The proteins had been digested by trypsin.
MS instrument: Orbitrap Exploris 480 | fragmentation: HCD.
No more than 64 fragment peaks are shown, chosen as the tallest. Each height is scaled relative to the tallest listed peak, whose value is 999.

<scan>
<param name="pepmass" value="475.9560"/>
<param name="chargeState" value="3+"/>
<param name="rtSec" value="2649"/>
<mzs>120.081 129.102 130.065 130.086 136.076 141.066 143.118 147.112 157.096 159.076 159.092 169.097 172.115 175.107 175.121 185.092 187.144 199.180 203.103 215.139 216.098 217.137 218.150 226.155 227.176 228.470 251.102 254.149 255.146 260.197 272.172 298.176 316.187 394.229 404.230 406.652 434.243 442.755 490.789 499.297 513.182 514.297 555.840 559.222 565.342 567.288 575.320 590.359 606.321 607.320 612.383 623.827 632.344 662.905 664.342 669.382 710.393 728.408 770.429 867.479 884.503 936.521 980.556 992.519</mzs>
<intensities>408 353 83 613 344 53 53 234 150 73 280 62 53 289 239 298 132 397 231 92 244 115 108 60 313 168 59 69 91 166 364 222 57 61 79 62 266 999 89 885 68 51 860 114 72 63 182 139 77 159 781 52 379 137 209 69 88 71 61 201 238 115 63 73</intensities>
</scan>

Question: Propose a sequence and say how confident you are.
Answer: TTLILPTQQVRR (prob. 99%)

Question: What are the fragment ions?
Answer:
175.107,a2
175.121,y1
185.092,b2-H2O
187.144,internal TL-CO
199.180,internal LI-CO
203.103,b2
215.139,internal TL
227.176,internal LI
298.176,b3-H2O
316.187,b3
394.229,y6++
434.243,y7-NH3++
442.755,y7++
490.789,y8-NH3++
499.297,y8++
555.840,y9++
612.383,y10++
662.905,y11++
669.382,y5-NH3
710.393,internal PTQQVR
770.429,y6-NH3
867.479,y7-NH3
884.503,y7
980.556,y8-NH3

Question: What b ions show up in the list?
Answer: b2 and b3.

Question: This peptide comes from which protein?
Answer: Sex comb on midleg-like protein 2 (SCML2, Q9UQR0), residues 271 to 282.